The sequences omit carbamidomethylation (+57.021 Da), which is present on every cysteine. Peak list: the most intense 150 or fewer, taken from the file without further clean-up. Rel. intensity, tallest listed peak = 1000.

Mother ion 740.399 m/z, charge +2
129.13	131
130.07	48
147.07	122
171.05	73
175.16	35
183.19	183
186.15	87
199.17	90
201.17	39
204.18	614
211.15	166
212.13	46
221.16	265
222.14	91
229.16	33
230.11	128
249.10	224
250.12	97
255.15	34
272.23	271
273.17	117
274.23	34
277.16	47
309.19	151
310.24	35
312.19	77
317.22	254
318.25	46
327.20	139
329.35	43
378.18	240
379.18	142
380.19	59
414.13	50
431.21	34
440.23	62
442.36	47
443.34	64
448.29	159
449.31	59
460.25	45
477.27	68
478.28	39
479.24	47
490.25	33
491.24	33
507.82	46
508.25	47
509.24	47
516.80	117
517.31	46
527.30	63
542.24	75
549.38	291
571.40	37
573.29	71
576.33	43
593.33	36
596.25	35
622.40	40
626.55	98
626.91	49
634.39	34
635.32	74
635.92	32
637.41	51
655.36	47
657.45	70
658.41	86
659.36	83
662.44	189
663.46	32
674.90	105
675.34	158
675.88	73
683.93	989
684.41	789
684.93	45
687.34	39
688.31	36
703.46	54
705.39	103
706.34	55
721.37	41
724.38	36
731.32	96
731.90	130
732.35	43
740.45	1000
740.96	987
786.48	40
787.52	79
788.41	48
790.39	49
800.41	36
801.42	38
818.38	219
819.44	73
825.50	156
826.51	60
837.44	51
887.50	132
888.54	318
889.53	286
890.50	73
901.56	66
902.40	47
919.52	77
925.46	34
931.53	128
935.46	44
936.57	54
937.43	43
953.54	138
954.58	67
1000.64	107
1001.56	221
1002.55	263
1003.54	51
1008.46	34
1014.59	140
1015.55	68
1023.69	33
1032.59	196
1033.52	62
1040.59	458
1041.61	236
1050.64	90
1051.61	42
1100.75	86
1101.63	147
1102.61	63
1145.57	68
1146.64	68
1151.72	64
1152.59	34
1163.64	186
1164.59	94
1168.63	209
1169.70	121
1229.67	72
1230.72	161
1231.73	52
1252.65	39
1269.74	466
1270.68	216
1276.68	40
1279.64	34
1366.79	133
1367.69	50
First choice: IPTQSQYITMIGK
P(correct): 0.99
Close rivals: none close
PTMs: none; Formula: C66H110N16O20S; Share of listed intensity explained: 41%; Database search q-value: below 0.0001; Species: Nitrosopumilus maritimus
Fragment ions: y_1-H2O 129.13, y_1 147.07, a_2 183.19, y_2-H2O 186.15, y_2 204.18, b_2 211.15, b_3 312.19, y_3 317.22, b_4 440.23, y_4 448.29, y_4 isotope 449.31, b_5-H2O 509.24, b_5 527.30, y_5 549.38, b_6-H2O 637.41, b_6 655.36, y_6 662.44, y_6 isotope 663.46, y_12++ 683.93, precursor-H2O++ 731.32, b_7-H2O 800.41, b_7-NH3 801.42, b_7 818.38, b_7 isotope 819.44, y_7 825.50, y_7 isotope 826.51, b_8 931.53, y_8-NH3 936.57, y_8 953.54, y_8 isotope 954.58, b_9-H2O 1014.59, b_9 1032.59, b_9 isotope 1033.52, y_9 1040.59, y_9 isotope 1041.61, b_10-H2O 1145.57, b_10-NH3 1146.64, b_10 1163.64, b_10 isotope 1164.59, y_10 1168.63, y_10 isotope 1169.70, y_11-NH3 1252.65, y_11 1269.74, y_11 isotope 1270.68, b_11 1276.68, y_12 1366.79, y_12 isotope 1367.69

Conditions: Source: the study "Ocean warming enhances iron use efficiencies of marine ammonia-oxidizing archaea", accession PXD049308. Organism of origin: Nitrosopumilus maritimus SCM1. Conditions of this sample: strain: SCM1; material: whole cells; medium: trace metal clean medium with 1 mM ammonia. Digestion: trypsin. Instrument | Orbitrap Fusion. Low-resolution MS/MS; allow 0.5 m/z on fragment masses.